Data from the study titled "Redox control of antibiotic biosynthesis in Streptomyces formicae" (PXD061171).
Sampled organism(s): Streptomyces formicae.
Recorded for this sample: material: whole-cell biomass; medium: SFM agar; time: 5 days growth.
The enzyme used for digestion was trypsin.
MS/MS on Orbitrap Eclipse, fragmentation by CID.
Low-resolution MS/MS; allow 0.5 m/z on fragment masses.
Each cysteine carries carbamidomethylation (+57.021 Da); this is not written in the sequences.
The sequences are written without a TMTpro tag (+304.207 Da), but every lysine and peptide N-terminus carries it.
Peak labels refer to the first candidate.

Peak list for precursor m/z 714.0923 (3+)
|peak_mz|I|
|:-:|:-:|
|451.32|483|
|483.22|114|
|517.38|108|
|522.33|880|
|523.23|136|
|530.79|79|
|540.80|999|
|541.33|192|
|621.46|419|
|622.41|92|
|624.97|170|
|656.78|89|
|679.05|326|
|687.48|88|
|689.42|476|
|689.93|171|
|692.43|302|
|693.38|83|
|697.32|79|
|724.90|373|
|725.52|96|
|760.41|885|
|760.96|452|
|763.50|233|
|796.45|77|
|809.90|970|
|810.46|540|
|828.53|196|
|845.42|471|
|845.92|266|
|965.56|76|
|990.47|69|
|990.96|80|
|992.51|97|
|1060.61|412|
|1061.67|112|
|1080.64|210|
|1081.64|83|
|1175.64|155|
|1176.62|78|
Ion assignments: y1 (451.32) | y2 (522.33) | y3 (621.46) | y4 (692.43) | y5 (763.50) | y8 (1060.61) | y8++ (530.79) | y9 (1175.64) | y10++ (656.78) | b2 (517.38) | b5 (828.53) | b6 (965.56) | b6++ (483.22) | b7 (1080.64) | b7++ (540.80) | b9++ (624.97) | b10++ (689.42) | b11++ (724.90) | b12++ (760.41) | b13++ (809.90) | b14++ (845.42) | b4-H2O (697.32) | a4 (687.48) | y2 isotope (523.23) | y3 isotope (622.41) | y4 isotope (693.38) | y8 isotope (1061.67) | b7 isotope (1081.64) | y9 isotope (1176.62)
Ranking:
* VLPTLHDPAEAAVAK (99%)
PTMs: only the fixed ones
Formula: C85[13C]14H164N20[15N]4O27
Error: +0.1 ppm
Intensity explained: 79%
Bonds covered: 10 of 14
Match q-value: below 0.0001
Species: Streptomyces formicae
Measured neutral mass: 2139.255 Da
Residues whose order the peaks leave open: V1-L2, P3-L5, P8-A9